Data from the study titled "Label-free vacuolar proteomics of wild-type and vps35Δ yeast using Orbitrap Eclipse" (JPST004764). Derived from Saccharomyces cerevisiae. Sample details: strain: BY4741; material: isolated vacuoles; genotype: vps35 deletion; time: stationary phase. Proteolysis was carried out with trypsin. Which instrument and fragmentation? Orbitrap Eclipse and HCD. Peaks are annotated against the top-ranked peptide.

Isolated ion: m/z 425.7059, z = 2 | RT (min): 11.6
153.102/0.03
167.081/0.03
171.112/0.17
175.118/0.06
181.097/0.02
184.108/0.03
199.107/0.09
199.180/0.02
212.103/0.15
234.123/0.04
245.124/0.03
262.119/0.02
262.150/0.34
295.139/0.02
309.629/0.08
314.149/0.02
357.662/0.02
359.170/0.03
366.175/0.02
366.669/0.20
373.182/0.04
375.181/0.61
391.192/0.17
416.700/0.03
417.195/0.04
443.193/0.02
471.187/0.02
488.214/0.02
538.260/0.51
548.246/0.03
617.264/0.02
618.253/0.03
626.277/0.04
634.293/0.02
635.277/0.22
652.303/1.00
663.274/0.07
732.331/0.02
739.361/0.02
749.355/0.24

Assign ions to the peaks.
652.30 [y_5], 375.18 [y_6^2], 538.26 [y_4], 262.15 [y_2], 749.36 [y_6], 635.28 [y_5-17], 366.67 [y_6-17^2], 391.19 [y_3], 171.11 [a_2], 212.10 [internal PN], 199.11 [b_2], 175.12 [y_1], 417.20 [prec-17^2], 373.18 [y_3-18], 234.12 [internal NF-28], 184.11 [internal PN-28], 416.70 [prec-18^2], 245.12 [y_2-17], 359.17 [internal PNF], 732.33 [y_6-17], 295.14 [b_3-18], 262.12 [internal NF], 181.10 [b_2-18], 488.21 [internal PNFE], 443.19 [b_4-17], 634.29 [y_5-18], 366.18 [y_6-18^2]

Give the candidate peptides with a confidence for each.
TPNFESR
Est. probability: 0.99

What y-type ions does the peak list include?
y1, y2, y3, y4, y5 and y6.

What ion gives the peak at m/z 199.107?
The signal at m/z 199.107 is annotated b_2: the first 2 residues (TP), charge 1+.